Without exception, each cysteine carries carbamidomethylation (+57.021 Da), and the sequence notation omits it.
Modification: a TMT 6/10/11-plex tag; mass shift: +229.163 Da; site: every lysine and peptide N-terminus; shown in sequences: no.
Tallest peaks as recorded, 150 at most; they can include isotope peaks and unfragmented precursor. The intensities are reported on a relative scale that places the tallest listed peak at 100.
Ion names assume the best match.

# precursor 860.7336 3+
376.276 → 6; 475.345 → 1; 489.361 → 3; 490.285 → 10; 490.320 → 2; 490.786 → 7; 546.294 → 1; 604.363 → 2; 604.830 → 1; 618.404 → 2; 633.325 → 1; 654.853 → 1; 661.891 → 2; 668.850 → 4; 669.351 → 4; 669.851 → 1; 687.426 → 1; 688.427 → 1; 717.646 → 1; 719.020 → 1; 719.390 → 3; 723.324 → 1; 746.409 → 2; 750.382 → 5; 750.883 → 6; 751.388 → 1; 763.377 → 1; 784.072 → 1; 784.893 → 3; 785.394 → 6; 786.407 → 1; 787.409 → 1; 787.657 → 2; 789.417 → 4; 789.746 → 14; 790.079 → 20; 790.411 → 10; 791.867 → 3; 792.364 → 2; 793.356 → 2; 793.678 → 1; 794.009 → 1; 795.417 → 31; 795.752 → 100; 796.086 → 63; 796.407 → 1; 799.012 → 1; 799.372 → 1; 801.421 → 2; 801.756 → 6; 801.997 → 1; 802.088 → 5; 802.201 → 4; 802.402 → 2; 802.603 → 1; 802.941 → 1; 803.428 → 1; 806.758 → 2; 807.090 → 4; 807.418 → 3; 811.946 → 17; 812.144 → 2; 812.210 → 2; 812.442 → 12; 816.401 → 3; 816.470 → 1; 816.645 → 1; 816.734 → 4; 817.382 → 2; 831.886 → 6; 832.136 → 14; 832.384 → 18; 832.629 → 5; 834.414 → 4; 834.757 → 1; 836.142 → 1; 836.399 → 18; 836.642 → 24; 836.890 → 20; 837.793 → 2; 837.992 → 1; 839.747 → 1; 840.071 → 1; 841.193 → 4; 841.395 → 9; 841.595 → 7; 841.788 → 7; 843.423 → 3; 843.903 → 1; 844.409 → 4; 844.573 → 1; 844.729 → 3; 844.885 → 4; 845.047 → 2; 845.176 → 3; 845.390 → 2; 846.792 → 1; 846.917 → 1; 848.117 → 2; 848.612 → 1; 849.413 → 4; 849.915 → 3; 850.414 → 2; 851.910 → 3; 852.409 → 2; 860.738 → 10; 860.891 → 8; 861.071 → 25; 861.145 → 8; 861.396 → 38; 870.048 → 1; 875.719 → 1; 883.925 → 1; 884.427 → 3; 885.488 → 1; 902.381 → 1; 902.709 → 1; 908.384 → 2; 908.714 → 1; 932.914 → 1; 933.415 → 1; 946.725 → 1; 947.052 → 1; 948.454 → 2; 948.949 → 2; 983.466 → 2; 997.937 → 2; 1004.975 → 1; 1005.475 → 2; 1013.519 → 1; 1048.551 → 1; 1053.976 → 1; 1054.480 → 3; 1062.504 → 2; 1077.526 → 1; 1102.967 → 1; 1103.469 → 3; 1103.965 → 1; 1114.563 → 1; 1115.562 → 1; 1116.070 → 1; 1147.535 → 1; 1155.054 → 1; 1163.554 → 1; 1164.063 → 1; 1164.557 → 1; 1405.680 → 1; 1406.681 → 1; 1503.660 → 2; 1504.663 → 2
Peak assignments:
376.276 y1
489.361 y2
490.285 b4^2
490.786 b4^2 isotope
618.404 y3
668.850 b7^2
669.351 b7^2 isotope
669.851 b7^2 2nd isotope
687.426 y4-98
688.427 y4-98 isotope
750.382 b8^2
750.883 b8^2 isotope
751.388 b8^2 2nd isotope
784.893 b9-98^2
816.470 y5-98
849.413 b10-98^2
849.915 b10-98^2 isotope
850.414 b10-98^2 2nd isotope
860.738 p^3
861.071 p^3 isotope
932.914 b11-98^2
933.415 b11-98^2 isotope
983.466 y6-98
1053.976 b13-98^2
1102.967 b13^2
1103.469 b13^2 isotope
1103.965 b13^2 2nd isotope
1503.660 y10-98
1504.663 y10-98 isotope
Candidates, best first:
1. NKYDNNEYS[Phospho]ES[Phospho]EIK (0.90)
Mods: phosphorylation on S9 and phosphorylation on S11 | Chemical formula: C97[13C]12H171N22[15N]3O42P2 | Precursor error: -0.5 ppm | Bonds covered: 6 of 13 | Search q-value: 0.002 | Protein: Protein DOP1 homolog PFC0245c (PFC0245c, O97239) | Protein positions: 982-995 | Protein's organism: Plasmodium falciparum | Measured neutral mass: 2579.179 Da

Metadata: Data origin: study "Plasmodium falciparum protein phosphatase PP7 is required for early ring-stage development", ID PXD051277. The sample originates from Plasmodium falciparum 3D7. Sample details: strain: 3D7 DiCre PP7-HA:loxP; material: schizonts (saponin-lysed parasite pellet); medium: RPMI 1640 with Albumax II in human erythrocytes; extract: SMOAC phosphopeptide enrichment, basic reversed-phase fractionation; tmt channels: vehicle (DMSO) vs rapamycin-induced PP7 disruption, 5 each; fraction: fraction 4. Protease for the digest: trypsin. How were the spectra acquired? On Orbitrap Eclipse, using CID.